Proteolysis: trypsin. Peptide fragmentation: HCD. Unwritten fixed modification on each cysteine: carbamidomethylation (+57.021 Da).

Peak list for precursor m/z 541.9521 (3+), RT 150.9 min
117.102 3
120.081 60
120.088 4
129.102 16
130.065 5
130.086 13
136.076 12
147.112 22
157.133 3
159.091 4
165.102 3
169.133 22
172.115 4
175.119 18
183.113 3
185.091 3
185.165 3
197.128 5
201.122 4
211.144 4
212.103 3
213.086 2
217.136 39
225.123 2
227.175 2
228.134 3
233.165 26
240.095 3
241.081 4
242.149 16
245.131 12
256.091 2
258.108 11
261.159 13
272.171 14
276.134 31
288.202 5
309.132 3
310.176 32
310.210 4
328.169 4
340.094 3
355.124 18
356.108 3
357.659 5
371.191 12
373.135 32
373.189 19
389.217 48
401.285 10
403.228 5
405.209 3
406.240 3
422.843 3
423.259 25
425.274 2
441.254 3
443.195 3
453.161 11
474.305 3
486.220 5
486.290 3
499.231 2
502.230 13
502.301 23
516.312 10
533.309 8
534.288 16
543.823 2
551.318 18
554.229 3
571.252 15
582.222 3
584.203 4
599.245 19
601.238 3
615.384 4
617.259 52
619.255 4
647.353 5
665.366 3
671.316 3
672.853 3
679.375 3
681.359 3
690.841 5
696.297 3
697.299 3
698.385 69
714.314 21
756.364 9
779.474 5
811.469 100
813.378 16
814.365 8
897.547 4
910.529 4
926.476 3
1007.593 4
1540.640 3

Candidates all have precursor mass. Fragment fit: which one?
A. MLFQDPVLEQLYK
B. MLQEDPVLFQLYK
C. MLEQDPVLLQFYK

Answer: B
For the b and y ions, the match counts are 5 for A, 15 for B and 13 for C.

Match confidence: very high
Peak assignments: 147.112 [y1], 310.176 [y2], 423.259 [y3], 551.318 [y4], 698.385 [y5], 811.469 [y6], 406.240 [y6²⁺], 910.529 [y7], 1007.593 [y8], 245.131 [b2], 373.189 [b3], 502.230 [b4], 617.259 [b5], 714.314 [b6], 813.378 [b7], 129.102 [y1-H2O], 130.086 [y1-NH3], 533.309 [y4-H2O], 534.288 [y4-NH3], 681.359 [y5-NH3], 599.245 [b5-H2O], 696.297 [b6-H2O], 217.136 [a2], 169.133 [int. PV-CO], 185.091 [int. DP-CO], 197.128 [int. PV], 213.086 [int. DP], 233.165 [int. LF-CO], 242.149 [int. LQ], 258.108 [int. QE], 261.159 [int. LF], 276.134 [int. FQ], 310.210 [int. PVL], 355.124 [int. QED-H2O], 371.191 [int. LQE], 373.135 [int. QED], 389.217 [int. LFQ], 405.209 [int. QLY], 486.220 [int. LQED], 502.301 [int. LFQL], 120.081 [imm. F], 136.076 [imm. Y]